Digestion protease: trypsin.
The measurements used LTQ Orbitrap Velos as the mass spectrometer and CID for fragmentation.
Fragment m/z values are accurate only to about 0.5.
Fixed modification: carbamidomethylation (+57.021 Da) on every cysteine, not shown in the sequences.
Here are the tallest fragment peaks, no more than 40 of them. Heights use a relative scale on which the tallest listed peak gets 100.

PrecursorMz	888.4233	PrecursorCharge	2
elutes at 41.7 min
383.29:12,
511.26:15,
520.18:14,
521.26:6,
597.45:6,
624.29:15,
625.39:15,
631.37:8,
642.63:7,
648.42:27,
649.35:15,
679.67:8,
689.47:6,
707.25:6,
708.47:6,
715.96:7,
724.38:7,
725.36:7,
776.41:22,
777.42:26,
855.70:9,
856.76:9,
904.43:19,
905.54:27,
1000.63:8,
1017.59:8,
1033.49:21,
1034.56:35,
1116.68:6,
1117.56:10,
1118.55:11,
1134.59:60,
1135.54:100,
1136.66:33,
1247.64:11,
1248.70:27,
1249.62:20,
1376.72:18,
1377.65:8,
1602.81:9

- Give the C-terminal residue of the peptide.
  R = arginine.

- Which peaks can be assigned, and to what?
  520.18 = y4, 648.42 = y5 +Q, 776.41 = y6 +Q, 904.43 = y7 +Q, 1033.49 = y8 +E, 1134.59 = y9 +T, 1247.64 = y10 +I, 1000.63 = b9, 631.37 = y5-NH3, 1116.68 = y9-H2O, 1117.56 = y9-NH3, 383.29 = b4-H2O, 511.26 = b5-H2O, 625.39 = b6-NH3, 624.29 = b6-H2O or y10^2, 521.26 = y4 M+1, 649.35 = y5 M+1

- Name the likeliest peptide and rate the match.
  ESLAQITEQQQDTER (confidence 0.99)